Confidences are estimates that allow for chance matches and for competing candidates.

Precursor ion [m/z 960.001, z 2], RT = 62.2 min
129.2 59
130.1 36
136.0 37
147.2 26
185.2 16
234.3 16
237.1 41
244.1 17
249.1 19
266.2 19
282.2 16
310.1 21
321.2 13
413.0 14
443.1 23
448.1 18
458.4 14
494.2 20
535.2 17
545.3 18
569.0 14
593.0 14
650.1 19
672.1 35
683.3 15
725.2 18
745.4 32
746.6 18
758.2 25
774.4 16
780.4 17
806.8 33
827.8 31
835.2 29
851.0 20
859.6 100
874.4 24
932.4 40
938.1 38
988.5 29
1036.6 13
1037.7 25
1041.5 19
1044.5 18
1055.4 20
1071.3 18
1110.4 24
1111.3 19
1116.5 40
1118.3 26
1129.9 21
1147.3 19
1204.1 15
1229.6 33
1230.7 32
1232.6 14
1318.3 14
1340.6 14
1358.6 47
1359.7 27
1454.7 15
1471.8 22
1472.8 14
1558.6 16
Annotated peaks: 147.2: y1 +K; 545.3: y4 +RNQ; 745.4: y6 +SL; 874.4: y7 +E; 494.2: y8²⁺ +L; 1116.5: y9 +E; 1229.6: y10 +I; 1358.6: y11 +E; 1471.8: y12 +L; 1558.6: y13 +S; 780.4: y13²⁺; 448.1: b4; 932.4: b8; 1340.6: y11-H2O; 672.1: b6-H2O; 746.6: y6 iso1; 1230.7: y10 iso1; 1359.7: y11 iso1; 1472.8: y12 iso1
Rank 1: TMQSLEIELESLRNQK
Est. probability: 0.99
Elemental formula: C80H139N23O29S | Bonds covered: 10 of 15 | Neutral mass: 1917.987 Da | Stretches of unproven order: T1-Q3, S11-L12, R13-Q15

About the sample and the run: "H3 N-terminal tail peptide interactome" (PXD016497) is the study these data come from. The sample originates from Xenopus laevis. Sample conditions: material: egg extract; extract: biotinylated H3.3 N-terminal tail peptide pull-down, streptavidin beads. Digestion enzyme: trypsin. How were the spectra acquired? On Orbitrap Fusion, using HCD. Fragment tolerance: 0.5 m/z.